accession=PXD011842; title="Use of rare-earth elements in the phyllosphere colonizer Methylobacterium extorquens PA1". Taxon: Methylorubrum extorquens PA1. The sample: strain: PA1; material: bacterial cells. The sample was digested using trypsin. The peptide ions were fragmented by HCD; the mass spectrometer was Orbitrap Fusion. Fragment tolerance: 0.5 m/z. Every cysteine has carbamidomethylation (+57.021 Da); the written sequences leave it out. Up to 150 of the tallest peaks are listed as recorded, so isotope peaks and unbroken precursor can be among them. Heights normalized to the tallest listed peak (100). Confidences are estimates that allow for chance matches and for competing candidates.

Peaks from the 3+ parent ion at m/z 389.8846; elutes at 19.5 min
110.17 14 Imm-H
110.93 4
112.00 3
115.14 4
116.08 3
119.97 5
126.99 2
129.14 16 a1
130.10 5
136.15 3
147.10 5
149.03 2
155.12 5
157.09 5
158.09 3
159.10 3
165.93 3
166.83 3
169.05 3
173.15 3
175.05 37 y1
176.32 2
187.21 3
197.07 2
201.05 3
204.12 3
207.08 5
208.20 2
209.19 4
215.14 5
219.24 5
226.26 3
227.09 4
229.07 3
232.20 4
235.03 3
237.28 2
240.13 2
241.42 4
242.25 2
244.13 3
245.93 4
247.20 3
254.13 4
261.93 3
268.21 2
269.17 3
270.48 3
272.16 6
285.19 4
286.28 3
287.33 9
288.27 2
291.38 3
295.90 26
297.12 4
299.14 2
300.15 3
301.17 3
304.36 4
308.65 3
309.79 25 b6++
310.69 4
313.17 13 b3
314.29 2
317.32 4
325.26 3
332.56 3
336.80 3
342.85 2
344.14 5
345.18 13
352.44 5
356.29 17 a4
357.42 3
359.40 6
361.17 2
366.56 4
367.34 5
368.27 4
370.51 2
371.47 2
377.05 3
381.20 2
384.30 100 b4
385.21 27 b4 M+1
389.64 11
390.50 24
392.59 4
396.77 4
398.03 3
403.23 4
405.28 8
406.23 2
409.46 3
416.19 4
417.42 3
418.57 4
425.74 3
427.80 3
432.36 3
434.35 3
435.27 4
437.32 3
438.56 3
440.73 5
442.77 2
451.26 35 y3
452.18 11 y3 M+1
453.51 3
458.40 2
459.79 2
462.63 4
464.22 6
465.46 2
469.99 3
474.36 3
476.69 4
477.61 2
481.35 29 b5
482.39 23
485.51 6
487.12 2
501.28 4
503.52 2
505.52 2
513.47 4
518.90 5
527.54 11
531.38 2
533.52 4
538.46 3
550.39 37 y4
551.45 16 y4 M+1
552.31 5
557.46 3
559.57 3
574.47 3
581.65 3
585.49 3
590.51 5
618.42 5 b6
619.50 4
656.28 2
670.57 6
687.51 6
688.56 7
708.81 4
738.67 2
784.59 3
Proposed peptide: RGVAPHVFER
Assignment confidence: firm
Mods: none | Elemental formula: C52H82N18O13 | Precursor mass error: +0.9 ppm | Matched intensity: 41% | Bond coverage: 6 of 9 | Measured neutral mass: 1166.632 Da | Order not fixed by the main ion series: R1-V3, F8-E9